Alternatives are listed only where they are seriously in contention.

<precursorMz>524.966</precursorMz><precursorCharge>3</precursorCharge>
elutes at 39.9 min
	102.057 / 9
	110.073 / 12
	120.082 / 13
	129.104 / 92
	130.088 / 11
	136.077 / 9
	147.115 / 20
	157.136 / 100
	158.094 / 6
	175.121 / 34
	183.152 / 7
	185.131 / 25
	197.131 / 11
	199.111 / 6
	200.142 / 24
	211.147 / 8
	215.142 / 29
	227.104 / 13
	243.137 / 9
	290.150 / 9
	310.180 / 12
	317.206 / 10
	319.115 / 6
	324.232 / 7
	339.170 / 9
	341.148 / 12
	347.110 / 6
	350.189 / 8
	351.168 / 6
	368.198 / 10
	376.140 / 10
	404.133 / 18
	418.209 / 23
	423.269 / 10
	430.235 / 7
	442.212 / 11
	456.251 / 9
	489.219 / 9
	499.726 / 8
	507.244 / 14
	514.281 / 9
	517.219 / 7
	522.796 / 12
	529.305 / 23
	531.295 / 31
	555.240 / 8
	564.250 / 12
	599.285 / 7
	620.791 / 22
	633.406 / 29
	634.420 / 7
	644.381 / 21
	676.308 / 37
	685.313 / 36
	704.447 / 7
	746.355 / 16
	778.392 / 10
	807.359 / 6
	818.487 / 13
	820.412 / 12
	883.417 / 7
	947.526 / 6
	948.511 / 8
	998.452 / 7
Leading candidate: TKEAVPENAPILYK
Estimated probability: 99%
Modified residues: none
Elemental formula: C72H117N17O22
Backbone bonds with an ion: 9 of 13
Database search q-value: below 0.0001
Measured neutral mass: 1571.876 Da
Order taken from the database: T1-A4, P10-I11
Peak annotations:
147.115: y1 +K
310.180: y2 +Y
423.269: y3 +L
633.406: y5 +PI
317.206: y5^2
704.447: y6 +A
818.487: y7 +N
947.526: y8 +E
522.796: y9^2 +P
430.235: b4
529.305: b5 +V
129.104: y1-H2O
130.088: y1-NH3
514.281: y9-NH3^2
102.057: imm. E
136.077: imm. Y

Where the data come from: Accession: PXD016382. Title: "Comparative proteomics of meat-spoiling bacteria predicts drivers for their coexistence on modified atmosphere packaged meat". Sample conditions: material: bacterial cells; medium: meat simulation medium; time: exponential growth phase. Protein digestion was performed with trypsin. Recorded with HCD fragmentation (instrument: Q Exactive HF-X).